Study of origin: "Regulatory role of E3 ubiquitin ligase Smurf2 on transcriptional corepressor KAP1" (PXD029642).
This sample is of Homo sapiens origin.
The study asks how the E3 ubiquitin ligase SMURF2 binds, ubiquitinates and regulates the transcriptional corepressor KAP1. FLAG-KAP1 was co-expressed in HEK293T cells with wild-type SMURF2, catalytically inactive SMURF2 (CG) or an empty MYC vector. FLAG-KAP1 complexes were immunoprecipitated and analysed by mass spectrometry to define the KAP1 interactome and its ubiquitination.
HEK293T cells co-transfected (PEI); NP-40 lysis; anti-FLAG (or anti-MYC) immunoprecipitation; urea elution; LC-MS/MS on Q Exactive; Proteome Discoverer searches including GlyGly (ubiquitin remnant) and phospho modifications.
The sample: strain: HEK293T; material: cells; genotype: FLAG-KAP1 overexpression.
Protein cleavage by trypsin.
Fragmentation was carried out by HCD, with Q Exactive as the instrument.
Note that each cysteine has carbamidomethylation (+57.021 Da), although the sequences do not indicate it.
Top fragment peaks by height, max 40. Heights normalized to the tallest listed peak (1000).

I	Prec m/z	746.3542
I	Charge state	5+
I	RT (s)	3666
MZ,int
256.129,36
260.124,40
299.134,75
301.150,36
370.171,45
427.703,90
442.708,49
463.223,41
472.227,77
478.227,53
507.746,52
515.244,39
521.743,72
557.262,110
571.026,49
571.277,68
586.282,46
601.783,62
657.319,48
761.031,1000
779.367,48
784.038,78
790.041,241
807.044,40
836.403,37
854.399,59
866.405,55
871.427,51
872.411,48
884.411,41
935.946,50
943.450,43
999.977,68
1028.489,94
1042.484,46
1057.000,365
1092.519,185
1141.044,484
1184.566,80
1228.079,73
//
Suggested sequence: STAPSAAASASASAAASSPAGGGAEALELLEHCGVCRER
Estimated probability: 0.90
Elemental formula: C150H247N49O58S2 | Calculated mass: 3726.7326 Da | Explained intensity: 73% | Bonds covered: 15 of 38 | Protein match: Transcription intermediary factor 1-beta (TRIM28, Q13263) | Order taken from the database: S1-A3, P4-A6, S9-A14, G23-A24, A26-L27, E28-R39
Peak annotations: 256.129 is int(APS) | 260.124 is b3 | 301.150 is int(SAAA) | 515.244 is b6 | 586.282 is b7 | 657.319 is b8 | 761.031 is y21³⁺ | 779.367 is y12²⁺ | 790.041 is y22³⁺ | 866.405 is y25³⁺ | 871.427 is y14²⁺ | 884.411 is b11-H2O | 935.946 is y15²⁺ | 999.977 is y17²⁺ | 1028.489 is y18²⁺ | 1042.484 is b13-H2O | 1057.000 is y19²⁺ | 1092.519 is y20²⁺ | 1141.044 is y21²⁺ | 1184.566 is y22²⁺ | 1228.079 is y23²⁺